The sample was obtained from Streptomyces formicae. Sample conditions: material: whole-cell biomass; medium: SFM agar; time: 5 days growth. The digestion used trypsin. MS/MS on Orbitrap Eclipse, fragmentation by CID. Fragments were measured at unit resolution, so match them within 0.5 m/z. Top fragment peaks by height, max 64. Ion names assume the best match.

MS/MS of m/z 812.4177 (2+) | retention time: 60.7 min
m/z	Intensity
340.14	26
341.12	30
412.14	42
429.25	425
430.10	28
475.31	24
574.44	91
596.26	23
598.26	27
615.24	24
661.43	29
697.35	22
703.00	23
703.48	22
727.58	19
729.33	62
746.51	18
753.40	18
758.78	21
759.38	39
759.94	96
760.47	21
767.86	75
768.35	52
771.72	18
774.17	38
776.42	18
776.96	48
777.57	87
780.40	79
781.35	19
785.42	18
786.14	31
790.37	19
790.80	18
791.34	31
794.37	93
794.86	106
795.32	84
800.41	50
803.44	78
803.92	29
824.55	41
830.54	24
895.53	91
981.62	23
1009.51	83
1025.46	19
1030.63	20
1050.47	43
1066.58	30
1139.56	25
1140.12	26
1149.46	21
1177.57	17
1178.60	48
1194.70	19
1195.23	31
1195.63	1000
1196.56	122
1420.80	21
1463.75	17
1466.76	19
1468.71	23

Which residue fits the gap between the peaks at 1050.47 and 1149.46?
The gap amounts to 98.99; the matching residue is valine (V) at residue mass 99.07.

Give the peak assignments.
429.25 = y4 | 615.24 = y6 | 729.33 = y7 | 800.41 = y8 | 1050.47 = y10 | 1149.46 = y11 | 475.31 = b2 | 574.44 = b3 | 661.43 = b4 | 824.55 = b5 | 895.53 = b6 | 1009.51 = b7 | 1066.58 = b8 | 1195.63 = b9 | 1420.80 = b11 | 412.14 = y4-NH3 | 598.26 = y6-NH3 | 1178.60 = b9-NH3 | 981.62 = a7 | 803.44 = precursor-H2O 2+ | 430.10 = y4 iso1 | 1196.56 = b9 iso1

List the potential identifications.
[TMTpro]-GIVSYANGEPQNA
ID confidence: very strong

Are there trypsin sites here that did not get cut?
It has none.